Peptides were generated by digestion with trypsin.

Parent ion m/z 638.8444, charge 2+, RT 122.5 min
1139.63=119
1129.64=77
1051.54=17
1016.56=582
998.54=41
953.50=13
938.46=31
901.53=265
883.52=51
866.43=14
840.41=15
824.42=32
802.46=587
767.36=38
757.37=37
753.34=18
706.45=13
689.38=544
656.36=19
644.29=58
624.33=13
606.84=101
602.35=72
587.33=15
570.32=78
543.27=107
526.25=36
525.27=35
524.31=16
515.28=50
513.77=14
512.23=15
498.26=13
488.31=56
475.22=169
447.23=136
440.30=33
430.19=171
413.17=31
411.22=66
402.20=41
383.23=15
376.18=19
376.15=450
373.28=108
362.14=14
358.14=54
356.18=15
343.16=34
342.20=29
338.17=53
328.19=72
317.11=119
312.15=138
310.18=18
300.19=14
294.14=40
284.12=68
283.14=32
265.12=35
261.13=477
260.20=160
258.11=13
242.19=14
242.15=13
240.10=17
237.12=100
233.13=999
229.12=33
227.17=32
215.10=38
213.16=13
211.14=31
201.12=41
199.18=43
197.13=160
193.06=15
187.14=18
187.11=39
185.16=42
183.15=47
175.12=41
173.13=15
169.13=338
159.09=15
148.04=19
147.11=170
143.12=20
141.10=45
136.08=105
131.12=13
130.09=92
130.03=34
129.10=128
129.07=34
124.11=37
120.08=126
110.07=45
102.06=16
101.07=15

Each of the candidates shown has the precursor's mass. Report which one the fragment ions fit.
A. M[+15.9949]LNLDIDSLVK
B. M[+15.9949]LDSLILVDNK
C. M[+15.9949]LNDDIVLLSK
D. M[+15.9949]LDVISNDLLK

Pick D, M[+15.9949]LDVISNDLLK. A count of matched b and y ions gives 4 for A, 7 for B, 4 for C and 13 for D.

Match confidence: confident, 99%
Ion assignments: {"y1-18": 129.10, "y1-17": 130.09, "y1": 147.11, "internal IS-28": 173.13, "internal VI-28": 185.16, "internal DV-28": 187.11, "b2-64": 197.13, "internal LL-28": 199.18, "internal IS": 201.12, "internal VI": 213.16, "internal DV": 215.10, "internal LL": 227.17, "internal LD": 229.12, "a2": 233.13, "y2-18": 242.19, "y2": 260.20, "b2": 261.13, "internal VIS": 300.19, "b3-64": 312.15, "internal SND": 317.11, "internal LDV": 328.19, "internal DLL": 342.20, "internal NDL": 343.16, "b3-18": 358.14, "y3": 373.28, "b3": 376.15, "b4-64": 411.22, "internal ISND": 430.19, "a4": 447.23, "b4": 475.22, "y4": 488.31, "b5-64": 524.31, "y5": 602.35, "p-64(2+)": 606.84, "y6": 689.38, "y7": 802.46, "b8-64": 840.41, "y8-18": 883.52, "y8": 901.53, "b9-64": 953.50, "y9-18": 998.54, "y9": 1016.56, "y10": 1129.64}